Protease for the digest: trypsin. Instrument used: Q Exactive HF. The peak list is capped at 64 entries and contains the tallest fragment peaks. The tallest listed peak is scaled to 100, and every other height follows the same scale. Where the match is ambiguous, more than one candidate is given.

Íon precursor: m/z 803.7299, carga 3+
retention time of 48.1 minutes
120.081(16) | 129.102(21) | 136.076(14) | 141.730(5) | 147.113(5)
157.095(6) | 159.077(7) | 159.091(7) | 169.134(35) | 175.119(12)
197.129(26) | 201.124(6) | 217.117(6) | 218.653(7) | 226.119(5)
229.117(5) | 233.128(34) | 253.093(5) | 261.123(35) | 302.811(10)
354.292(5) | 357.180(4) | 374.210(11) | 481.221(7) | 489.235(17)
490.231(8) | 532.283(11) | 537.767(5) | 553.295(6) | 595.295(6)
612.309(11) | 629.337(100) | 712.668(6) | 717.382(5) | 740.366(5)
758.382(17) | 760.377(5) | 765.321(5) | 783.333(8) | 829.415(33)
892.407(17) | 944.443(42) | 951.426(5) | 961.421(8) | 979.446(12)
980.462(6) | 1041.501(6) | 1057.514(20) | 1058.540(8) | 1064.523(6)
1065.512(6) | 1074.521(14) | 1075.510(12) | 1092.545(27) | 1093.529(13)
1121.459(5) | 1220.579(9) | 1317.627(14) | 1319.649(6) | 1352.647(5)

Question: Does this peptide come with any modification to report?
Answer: The answer is no.

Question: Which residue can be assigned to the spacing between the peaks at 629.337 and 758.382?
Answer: The gap is 129.045, which matches glutamate (E), residue mass 129.043.

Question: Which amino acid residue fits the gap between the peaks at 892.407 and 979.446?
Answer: A difference of 87.039 is observed; it matches serine (S), residue mass 87.032.

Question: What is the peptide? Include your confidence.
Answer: PVINESHDSLPYIDAEPSAQAR
Confidence: 0.99

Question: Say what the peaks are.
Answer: 629.337: y6 | 944.443: y9 | 261.123: int PY | 169.134: a2 | 233.128: int PY-CO | 829.415: y8 | 1092.545: b10 | 197.129: b2 | 1057.514: y10 | 489.235: int PYID | 892.407: b8 | 758.382: y7 | 136.076: imm(Y) | 1317.627: y12 | 1074.521: b10-H2O | 175.119: y1 | 1075.510: b10-NH3 | 979.446: b9 | 612.309: y6-NH3 | 374.210: y3 | 532.283: y5 | 1220.579: y11 | 961.421: b9-H2O | 490.231: b9++ | 159.077: int SA | 481.221: b9-H2O++ | 553.295: b5 | 595.295: b11++ | 201.124: int SL | 740.366: y7-H2O | 537.767: b10-H2O++ | 1352.647: b12 | 253.093: int HD | 760.377: b7-NH3 | 229.117: int ID